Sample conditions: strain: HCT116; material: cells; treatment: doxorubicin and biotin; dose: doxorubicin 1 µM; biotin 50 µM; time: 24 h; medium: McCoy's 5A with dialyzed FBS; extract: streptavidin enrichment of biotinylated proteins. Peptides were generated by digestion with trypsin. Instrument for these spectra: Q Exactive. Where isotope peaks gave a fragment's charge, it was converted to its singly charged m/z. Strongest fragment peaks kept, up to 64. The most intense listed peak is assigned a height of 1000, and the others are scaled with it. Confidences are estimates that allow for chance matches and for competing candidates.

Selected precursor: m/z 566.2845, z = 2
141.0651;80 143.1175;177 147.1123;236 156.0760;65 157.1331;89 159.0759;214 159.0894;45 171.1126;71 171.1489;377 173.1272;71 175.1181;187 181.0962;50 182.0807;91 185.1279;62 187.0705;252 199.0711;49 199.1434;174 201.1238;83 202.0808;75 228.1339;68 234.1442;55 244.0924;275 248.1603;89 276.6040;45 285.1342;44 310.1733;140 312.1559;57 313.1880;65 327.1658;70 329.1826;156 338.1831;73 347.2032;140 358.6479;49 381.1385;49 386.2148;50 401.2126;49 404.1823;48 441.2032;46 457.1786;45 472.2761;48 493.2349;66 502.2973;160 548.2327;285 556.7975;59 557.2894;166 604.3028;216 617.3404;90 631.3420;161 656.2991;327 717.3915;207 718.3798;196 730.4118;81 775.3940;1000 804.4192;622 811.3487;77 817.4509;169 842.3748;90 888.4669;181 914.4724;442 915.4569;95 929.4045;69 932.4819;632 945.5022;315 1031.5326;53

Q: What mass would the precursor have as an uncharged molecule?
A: The m/z less the proton mass (1.00728), all multiplied by 2, is 1130.554 Da.

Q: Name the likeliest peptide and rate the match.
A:
- GEGLGSEGQGIK - 99%

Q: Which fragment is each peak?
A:
ion	m/z
y(1)	147.1123
y(5)	502.2973
y(6)	631.3420
y(7)	718.3798
y(8)	775.3940
y(9)	888.4669
y(10)	945.5022
b(2)	187.0705
b(3)	244.0924
a(2)	159.0759
precursor-H2O 2+	557.2894
internal GLG	228.1339